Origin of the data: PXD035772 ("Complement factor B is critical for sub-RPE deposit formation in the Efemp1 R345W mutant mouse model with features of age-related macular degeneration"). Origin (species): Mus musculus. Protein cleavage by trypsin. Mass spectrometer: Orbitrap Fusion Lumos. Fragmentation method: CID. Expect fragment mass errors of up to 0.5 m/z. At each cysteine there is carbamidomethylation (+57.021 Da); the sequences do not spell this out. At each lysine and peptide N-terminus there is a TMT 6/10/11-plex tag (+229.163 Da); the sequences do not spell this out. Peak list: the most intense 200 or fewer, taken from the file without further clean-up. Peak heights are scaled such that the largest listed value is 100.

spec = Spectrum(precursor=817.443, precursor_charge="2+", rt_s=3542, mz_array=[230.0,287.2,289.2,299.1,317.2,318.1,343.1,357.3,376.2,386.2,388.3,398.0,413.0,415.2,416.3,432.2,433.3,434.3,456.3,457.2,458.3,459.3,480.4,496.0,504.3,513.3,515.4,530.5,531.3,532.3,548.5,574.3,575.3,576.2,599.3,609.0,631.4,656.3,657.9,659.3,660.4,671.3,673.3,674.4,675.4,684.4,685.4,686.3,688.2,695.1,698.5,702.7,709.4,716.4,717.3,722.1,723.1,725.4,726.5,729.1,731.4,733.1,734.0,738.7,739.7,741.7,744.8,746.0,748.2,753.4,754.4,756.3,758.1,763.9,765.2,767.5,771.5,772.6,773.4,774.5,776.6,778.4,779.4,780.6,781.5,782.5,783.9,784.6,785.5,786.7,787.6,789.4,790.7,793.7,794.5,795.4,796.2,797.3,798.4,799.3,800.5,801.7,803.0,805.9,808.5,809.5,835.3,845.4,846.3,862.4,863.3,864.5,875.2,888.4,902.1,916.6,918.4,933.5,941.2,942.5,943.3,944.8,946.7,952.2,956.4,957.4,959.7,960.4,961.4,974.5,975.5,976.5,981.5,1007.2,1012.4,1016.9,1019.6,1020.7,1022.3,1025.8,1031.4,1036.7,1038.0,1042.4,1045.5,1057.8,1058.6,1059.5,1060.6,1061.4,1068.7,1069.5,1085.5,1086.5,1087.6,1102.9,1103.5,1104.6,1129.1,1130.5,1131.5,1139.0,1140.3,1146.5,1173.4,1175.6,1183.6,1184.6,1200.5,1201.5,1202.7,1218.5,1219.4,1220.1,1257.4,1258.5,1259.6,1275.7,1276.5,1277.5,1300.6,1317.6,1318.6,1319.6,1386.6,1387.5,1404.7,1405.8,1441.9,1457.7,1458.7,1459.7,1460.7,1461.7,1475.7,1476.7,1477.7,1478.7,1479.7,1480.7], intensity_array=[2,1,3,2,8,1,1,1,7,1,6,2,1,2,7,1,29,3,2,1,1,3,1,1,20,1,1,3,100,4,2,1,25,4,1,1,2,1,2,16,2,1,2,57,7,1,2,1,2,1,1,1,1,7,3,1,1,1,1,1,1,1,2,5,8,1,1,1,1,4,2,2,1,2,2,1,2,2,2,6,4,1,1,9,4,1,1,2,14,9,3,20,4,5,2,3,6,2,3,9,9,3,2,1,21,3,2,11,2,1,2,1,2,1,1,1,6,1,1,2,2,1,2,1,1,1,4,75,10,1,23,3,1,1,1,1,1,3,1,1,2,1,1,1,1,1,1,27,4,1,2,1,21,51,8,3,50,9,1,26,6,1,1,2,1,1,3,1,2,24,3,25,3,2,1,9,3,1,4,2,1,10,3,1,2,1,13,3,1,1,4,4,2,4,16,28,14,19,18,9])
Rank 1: SVDQGEDVAAGK (confident)
Explained intensity: 64%
Backbone bonds with an ion: 11 of 11
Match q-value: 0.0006
Order not fixed by the main ion series: none
Fragment annotation: 376.2 (y1), 433.3 (y2), 504.3 (y3), 575.3 (y4), 674.4 (y5), 789.4 (y6), 918.4 (y7), 975.5 (y8), 1103.5 (y9), 1218.5 (y10), 1317.6 (y11), 317.2 (b1), 531.3 (b3), 659.3 (b4), 716.4 (b5), 845.4 (b6), 960.4 (b7), 1059.5 (b8), 1130.5 (b9), 1201.5 (b10), 1258.5 (b11), 1085.5 (y9-H2O), 1086.5 (y9-NH3), 1183.6 (b10-H2O), 289.2 (a1), 388.3 (a2), 631.4 (a4), 808.5 (p-H2O++), 434.3 (y2 iso1), 532.3 (b3 iso1), 576.2 (y4 iso1), 660.4 (b4 iso1), 675.4 (y5 iso1), 717.3 (b5 iso1), 846.3 (b6 iso1), 961.4 (b7 iso1), 976.5 (y8 iso1), 1060.6 (b8 iso1), 1087.6 (y9-NH3 iso1), 1104.6 (y9 iso1), 1131.5 (b9 iso1), 1184.6 (b10-H2O iso1), 1202.7 (b10 iso1), 1219.4 (y10 iso1), 1259.6 (b11 iso1), 1318.6 (y11 iso1)